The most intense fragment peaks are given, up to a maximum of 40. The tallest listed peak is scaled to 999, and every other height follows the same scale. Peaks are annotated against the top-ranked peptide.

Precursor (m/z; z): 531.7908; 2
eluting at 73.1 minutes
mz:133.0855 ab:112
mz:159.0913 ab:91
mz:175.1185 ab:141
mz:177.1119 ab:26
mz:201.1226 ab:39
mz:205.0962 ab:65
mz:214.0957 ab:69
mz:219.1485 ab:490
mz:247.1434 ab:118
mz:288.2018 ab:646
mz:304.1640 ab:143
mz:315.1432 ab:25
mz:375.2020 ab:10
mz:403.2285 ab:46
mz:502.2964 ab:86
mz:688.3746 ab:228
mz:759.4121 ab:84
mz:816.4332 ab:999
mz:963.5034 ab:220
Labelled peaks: 175.12 = y1, 288.20 = y2, 403.23 = y3, 502.30 = y4, 688.37 = y5, 759.41 = y6, 816.43 = y7, 963.50 = y8, 247.14 = b2, 304.16 = b3, 375.20 = b4, 219.15 = a2, 205.10 = internal-FG, 315.14 = internal-GAW, 159.09 = immonium W
Proposed peptides:
- VFGAWVDLR: 99%
Modifications: none
Chemical formula: C51H75N13O12
Precursor mass error: +1.2 ppm
Matched intensity: 93%
Precursor neutral mass: 1061.567 Da
Order taken from the database: none

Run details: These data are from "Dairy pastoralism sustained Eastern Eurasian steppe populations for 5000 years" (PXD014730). The sample: organism: Homo sapiens (ancient); material: dental calculus; extract: demineralized, SP3 protein extraction. Cleavage enzyme: trypsin. The instrument in this experiment was Q Exactive.